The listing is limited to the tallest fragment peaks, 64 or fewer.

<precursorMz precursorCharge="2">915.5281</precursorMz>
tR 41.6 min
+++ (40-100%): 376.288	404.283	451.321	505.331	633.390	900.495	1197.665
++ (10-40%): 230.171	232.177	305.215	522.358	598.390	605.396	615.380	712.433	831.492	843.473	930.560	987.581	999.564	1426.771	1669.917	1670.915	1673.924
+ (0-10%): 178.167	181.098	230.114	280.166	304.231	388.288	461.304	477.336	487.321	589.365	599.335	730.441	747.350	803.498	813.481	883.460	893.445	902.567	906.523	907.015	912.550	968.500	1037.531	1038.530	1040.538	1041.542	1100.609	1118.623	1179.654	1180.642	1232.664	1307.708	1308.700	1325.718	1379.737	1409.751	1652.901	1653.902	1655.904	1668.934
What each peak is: TQ internal at 230.11, intact tag at 305.22, a1 at 376.29, b1 at 404.28, y1 at 451.32, a2 at 477.34, b2-H2O at 487.32, b2 at 505.33, y2 at 598.39, y8 2+ at 599.34, a3 at 605.40, b3-H2O at 615.38, b3 at 633.39, y3 at 712.43, b4 at 730.44, a5 at 803.50, b5-H2O at 813.48, b5 at 831.49, y4 at 843.47, y5-NH3 at 883.46, y5 at 900.50, a6 at 902.57, parent-H2O 2+ at 906.52, parent-NH3 2+ at 907.02, b6-H2O at 912.55, b6 at 930.56, b7 at 987.58, y6 at 999.56, y7 at 1100.61, b8 at 1118.62, y8-H2O at 1179.65, y8-NH3 at 1180.64, y8 at 1197.67, b9 at 1232.66, y9-H2O at 1307.71, y9-NH3 at 1308.70, y9 at 1325.72, b10 at 1379.74, y10-NH3 at 1409.75, y10 at 1426.77
Suggested sequence: [+304.2071]-VTQPTVGMNFK[+304.2071], probability 0.99
Theoretical neutral mass: 1829.0366 Da
Error: +2.7 ppm
From protein: Small ribosomal subunit protein eS17 (RPS17, P08708)
Protein positions: 119-129
Taxon: Homo sapiens
Precursor neutral mass: 1829.042 Da
Order not shown by the fragments: none

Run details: The sample comes from Homo sapiens. Thermal proteome profiling of 20 childhood B cell precursor acute lymphoblastic leukemia cell lines was used to detect functional proteoform groups from peptide melting curves and to link proteoform thermal stability to drug sensitivity. Each TMTpro 16-plex set combines eight heating temperatures (41–63 °C) of two cell lines and was deeply fractionated by HiRIEF before LC-MS/MS. The sample: material: cells; health: childhood B cell precursor acute lymphoblastic leukemia; extract: soluble protein after heat treatment; fraction: 56. Peptides were generated by digestion with trypsin. Acquired on Q Exactive HF with HCD.